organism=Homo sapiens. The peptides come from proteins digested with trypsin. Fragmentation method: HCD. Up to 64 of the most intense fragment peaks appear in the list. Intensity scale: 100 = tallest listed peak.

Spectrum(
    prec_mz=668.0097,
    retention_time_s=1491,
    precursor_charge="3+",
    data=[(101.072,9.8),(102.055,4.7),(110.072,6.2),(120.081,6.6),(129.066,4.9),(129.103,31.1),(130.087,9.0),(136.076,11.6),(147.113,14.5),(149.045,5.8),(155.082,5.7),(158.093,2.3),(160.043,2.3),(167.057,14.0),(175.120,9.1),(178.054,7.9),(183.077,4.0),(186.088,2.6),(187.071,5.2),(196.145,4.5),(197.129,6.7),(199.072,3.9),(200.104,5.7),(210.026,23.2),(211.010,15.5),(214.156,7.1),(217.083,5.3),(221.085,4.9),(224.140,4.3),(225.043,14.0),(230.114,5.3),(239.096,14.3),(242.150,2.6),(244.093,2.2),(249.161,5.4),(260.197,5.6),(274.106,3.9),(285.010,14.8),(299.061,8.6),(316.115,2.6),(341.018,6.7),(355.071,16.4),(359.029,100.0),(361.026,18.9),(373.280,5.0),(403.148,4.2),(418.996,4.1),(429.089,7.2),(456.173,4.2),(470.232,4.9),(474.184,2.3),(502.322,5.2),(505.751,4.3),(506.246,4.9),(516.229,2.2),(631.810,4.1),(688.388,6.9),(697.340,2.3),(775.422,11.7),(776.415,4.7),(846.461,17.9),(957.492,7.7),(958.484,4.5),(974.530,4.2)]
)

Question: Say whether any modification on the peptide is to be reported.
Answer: No.

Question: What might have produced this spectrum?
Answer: QIKEQSENAQASGEELLK
Posterior probability: 99%

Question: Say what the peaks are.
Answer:
101.072	a1+
102.055	imm. E
129.103	y1-H2O+
130.087	y1-NH3+
147.113	y1+
214.156	a2+
224.140	b2-H2O+
242.150	b2+
260.197	y2+
274.106	int SGE
316.115	int GEE
373.280	y3+
403.148	int SGEE
470.232	b8-H2O++
474.184	int EQSE
502.322	y4+
505.751	b9-H2O++
506.246	b9-NH3++
688.388	y6+
775.422	y7+
846.461	y8+
957.492	y9-NH3+

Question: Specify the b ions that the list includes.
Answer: b2.

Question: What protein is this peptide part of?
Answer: Adenylate cyclase type 10 (ADCY10, Q96PN6), residues 1477 to 1494.